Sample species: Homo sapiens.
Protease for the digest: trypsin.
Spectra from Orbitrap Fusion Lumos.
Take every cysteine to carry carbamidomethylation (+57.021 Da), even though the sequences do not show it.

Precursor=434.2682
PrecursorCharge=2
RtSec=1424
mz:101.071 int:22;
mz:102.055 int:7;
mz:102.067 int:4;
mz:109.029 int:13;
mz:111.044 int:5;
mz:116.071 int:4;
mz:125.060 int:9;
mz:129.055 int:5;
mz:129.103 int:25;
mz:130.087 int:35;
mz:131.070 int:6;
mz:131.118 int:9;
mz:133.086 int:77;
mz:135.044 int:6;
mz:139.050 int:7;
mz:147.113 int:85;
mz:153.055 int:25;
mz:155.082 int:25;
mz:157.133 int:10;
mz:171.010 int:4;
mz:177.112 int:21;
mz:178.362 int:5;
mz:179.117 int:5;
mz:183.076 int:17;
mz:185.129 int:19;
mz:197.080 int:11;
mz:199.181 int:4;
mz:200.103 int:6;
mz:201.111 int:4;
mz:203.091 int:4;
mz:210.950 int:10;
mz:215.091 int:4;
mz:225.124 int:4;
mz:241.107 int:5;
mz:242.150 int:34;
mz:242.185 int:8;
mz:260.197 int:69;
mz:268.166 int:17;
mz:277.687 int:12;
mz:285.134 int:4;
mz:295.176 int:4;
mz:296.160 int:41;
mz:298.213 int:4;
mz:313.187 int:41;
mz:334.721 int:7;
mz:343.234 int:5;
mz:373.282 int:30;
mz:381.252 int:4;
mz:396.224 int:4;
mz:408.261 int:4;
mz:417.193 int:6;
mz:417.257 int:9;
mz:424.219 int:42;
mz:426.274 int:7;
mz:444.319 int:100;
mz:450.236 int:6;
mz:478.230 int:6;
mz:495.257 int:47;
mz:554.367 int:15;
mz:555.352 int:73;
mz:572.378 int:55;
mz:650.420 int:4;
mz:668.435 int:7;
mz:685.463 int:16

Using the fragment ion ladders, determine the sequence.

Precursor m/z = 434.2682, charge = 2+, neutral mass = 866.522 Da.

y ladder as read from the C-terminus, with water plus a proton (19.018) as the base:
y1 147.113: +128.095 = K
y2 260.197: +113.084 = L/I
y3 373.282: +113.085 = L/I
y4 444.319: +71.037 = A
y5 572.378: +128.059 = Q
y6 685.463: +113.085 = L/I
Last y ion to whole peptide (MH+): 182.07 = an unread stretch

b series from the N-terminal end, starting value H+ (1.007):
b? 183.076: +182.069 = an unread stretch
b? 296.160: +113.084 = L/I
b? 424.219: +128.059 = Q
b? 495.257: +71.038 = A
From: last b ion; to: whole peptide (MH+ - H2O); difference: 354.26 = an unread stretch

These singly charged ions give only part of the sequence: [182.069]LQALLK. Each L may be isoleucine.

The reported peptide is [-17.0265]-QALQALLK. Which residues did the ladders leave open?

182.069 Da is [-17.0265]-QA, whose residues add up to 182.069.
The whole peptide comes to 866.523 Da, against 866.522 measured.

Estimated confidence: 0.99
Assignments:
m/z 147.113: y1
m/z 260.197: y2
m/z 373.282: y3
m/z 444.319: y4
m/z 572.378: y5
m/z 685.463: y6
m/z 343.234: y6(2+)
m/z 183.076: b2
m/z 296.160: b3
m/z 424.219: b4
m/z 495.257: b5
m/z 129.103: y1-H2O
m/z 130.087: y1-NH3
m/z 242.185: y2-H2O
m/z 555.352: y5-NH3
m/z 668.435: y6-NH3
m/z 334.721: y6-NH3(2+)
m/z 478.230: b5-NH3
m/z 155.082: a2
m/z 268.166: a3
m/z 396.224: a4
m/z 157.133: int(AL-CO)
m/z 185.129: int(AL)
m/z 200.103: int(QA)
m/z 242.150: int(LQ)
m/z 298.213: int(ALL)
m/z 313.187: int(ALQ)
m/z 426.274: int(LQAL)
m/z 101.071: immonium Q